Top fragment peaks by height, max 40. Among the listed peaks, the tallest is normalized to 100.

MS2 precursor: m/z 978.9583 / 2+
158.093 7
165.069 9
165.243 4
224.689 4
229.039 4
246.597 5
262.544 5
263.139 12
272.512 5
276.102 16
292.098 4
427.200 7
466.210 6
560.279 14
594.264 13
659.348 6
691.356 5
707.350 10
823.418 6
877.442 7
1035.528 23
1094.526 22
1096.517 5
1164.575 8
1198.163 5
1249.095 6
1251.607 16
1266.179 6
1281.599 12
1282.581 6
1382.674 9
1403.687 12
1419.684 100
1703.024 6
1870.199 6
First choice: VYM(+15.99)QPASEGTGIIAGGAM(+31.99)R
Estimated probability: 0.85
PTMs: oxidation on M3 and dioxidation on M18
Molecular formula: C81H133N23O29S2
Monoisotopic mass: 1955.9081 Da
Bonds covered: 9 of 18
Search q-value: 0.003
From protein: Small ribosomal subunit protein uS5 (rpsE, Q9HWF2)
Residues: 95-113
Organism: Pseudomonas aeruginosa
Measured neutral mass: 1955.902 Da
Assigned peaks: y1-NH3+ = 158.093 | b2+ = 263.139 | int. M(+15.99)Q = 276.102 | int. GAM(+31.99) = 292.098 | y4+ = 466.210 | y6+ = 594.264 | y7+ = 707.350 | y9+ = 877.442 | y11+ = 1035.528 | y12+ = 1164.575 | y13+ = 1251.607 | y15+ = 1419.684

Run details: The biological material was derived from Pseudomonas aeruginosa BWHPSA046. Sample conditions: strain: PAO1; material: total cell lysate; extract: streptavidin enrichment of desthiobiotin-clicked proteins. For digestion, trypsin was used. Instrument | Q Exactive Plus. Processing: isotope clusters collapsed and converted to charge 1; other peaks left as measured.